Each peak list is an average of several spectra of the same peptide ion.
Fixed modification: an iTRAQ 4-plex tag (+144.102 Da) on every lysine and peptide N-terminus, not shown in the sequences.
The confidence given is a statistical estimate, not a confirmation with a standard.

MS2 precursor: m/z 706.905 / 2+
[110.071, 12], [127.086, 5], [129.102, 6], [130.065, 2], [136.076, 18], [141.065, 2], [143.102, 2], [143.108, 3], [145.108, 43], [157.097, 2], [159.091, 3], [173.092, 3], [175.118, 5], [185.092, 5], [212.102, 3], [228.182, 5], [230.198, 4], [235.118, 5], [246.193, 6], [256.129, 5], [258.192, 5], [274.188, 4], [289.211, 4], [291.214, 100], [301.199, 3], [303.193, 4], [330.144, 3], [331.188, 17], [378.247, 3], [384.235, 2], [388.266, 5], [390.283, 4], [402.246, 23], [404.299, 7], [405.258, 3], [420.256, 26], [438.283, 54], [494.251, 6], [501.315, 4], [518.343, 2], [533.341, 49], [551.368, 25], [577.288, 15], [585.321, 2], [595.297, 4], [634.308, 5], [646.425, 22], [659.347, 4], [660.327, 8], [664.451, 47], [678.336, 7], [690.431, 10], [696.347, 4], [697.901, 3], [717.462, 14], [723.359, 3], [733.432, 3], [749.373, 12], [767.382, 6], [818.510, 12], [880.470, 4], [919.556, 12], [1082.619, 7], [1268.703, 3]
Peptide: WYTTAILEK - very strong, 99%
Elemental formula: C62[13C]6H105N13[15N]2O17; Monoisotopic mass: 1411.7955 Da; Bond coverage: 8 of 8
Interpreted peaks: 136.076 -> imm. Y, 145.108 -> tag ion, 159.091 -> imm. W, 173.092 -> internal TA, 274.188 -> y1-NH3, 291.214 -> y1, 303.193 -> a1, 331.188 -> b1, 402.246 -> y2-H2O, 420.256 -> y2, 494.251 -> b2, 533.341 -> y3, 577.288 -> b3-H2O, 595.297 -> b3, 646.425 -> y4, 678.336 -> b4-H2O, 696.347 -> b4, 697.901 -> precursor-H2O++, 717.462 -> y5, 749.373 -> b5-H2O, 767.382 -> b5, 818.510 -> y6, 880.470 -> b6, 919.556 -> y7, 1082.619 -> y8

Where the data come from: The analysed material came from Plasmodium falciparum. The technique used to fragment the peptides was HCD.